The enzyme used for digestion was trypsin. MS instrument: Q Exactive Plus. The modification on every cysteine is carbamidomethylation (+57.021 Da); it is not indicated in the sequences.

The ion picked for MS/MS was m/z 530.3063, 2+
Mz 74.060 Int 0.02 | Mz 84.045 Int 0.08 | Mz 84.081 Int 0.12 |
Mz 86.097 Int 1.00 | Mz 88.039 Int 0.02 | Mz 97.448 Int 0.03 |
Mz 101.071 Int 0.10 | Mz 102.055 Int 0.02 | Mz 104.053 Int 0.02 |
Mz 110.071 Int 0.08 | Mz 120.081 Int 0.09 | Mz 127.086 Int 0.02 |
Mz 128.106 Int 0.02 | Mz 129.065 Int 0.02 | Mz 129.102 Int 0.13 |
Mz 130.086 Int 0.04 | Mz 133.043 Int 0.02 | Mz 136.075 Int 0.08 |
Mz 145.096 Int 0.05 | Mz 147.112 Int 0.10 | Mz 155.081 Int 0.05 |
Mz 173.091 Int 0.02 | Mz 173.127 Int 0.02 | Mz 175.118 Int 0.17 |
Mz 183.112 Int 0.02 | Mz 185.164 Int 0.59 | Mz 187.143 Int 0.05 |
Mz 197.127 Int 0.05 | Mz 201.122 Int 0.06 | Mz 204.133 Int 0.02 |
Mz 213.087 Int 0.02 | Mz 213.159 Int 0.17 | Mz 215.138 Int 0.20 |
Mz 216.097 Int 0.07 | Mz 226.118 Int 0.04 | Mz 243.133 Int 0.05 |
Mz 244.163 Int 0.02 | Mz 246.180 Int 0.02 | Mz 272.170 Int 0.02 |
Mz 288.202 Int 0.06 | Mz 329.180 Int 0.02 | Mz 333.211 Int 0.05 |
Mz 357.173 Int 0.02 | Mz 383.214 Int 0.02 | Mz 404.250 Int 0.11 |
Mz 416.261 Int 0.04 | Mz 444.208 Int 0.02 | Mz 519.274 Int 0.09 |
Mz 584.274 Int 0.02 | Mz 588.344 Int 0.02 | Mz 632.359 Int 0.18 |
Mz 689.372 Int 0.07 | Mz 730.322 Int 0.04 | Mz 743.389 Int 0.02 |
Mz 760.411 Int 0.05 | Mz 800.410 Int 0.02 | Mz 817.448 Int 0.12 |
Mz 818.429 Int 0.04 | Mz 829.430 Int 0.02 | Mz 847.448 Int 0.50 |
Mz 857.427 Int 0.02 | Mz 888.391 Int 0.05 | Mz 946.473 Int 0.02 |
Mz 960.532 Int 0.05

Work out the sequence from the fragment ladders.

The precursor is at m/z 530.3063, its charge is 2+, and its neutral mass is 1058.598 Da.

We read the y series from the C-terminus, starting from water plus a proton (19.018):
y1 147.112: +128.094 = K
y2 246.180: +99.068 = V
y3 333.211: +87.031 = S
y4 404.250: +71.039 = A
y5 519.274: +115.024 = D
y6 632.359: +113.085 = L/I
y7 760.411: +128.052 = Q
y8 847.448: +87.037 = S
y9 960.532: +113.084 = L/I
Gap from the last y ion to MH+: 99.07 = V

Peptide match VLSQLDASVK; calc. mass 1058.597 Da. Note that the steps do not separate L from I.

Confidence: 99%
Peak identities: 84.045 imm Q-NH3; 84.081 imm K-NH3; 86.097 imm L/I; 88.039 imm D; 101.071 imm Q; 129.102 y(1)-H2O; 130.086 y(1)-NH3; 147.112 y(1); 173.127 internal-LS-CO; 183.112 internal-LS-H2O; 185.164 a(2); 201.122 internal-LS; 213.159 b(2); 216.097 internal-SQ; 246.180 y(2); 329.180 internal-LSQ; 333.211 y(3); 357.173 internal-QLD; 404.250 y(4); 444.208 internal-SQLD; 519.274 y(5); 632.359 y(6); 743.389 y(7)-NH3; 760.411 y(7); 829.430 y(8)-H2O; 847.448 y(8); 960.532 y(9)